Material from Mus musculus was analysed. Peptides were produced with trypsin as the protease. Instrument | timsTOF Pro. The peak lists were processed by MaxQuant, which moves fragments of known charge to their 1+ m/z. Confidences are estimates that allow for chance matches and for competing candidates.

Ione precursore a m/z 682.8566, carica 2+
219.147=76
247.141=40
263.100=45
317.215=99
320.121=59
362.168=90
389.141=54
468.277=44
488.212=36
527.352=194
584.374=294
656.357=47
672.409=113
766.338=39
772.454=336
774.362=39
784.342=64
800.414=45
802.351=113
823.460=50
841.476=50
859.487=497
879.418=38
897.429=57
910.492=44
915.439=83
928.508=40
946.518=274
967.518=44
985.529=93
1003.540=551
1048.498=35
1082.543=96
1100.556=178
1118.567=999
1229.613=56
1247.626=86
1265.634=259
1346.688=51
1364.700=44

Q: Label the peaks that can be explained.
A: 317.22 = y3 +LGK | 527.35 = y5 +PL | 584.37 = y6 +G | 772.45 = y8 +TS | 859.49 = y9 +S | 946.52 = y10 +S | 1003.54 = y11 +G | 1118.57 = y12 +D | 1265.63 = y13 +F | 247.14 = b2 +VF | 362.17 = b3 +D | 1048.50 = b11 | 841.48 = y9-H2O | 928.51 = y10-H2O | 985.53 = y11-H2O | 1100.56 = y12-H2O | 1247.63 = y13-H2O | 488.21 = b5-H2O | 219.15 = a2 | 1364.70 = precursor | 263.10 = int. FD | 320.12 = int. FDG

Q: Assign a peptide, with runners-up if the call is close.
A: VFDGSSTSGPLLGK (0.99)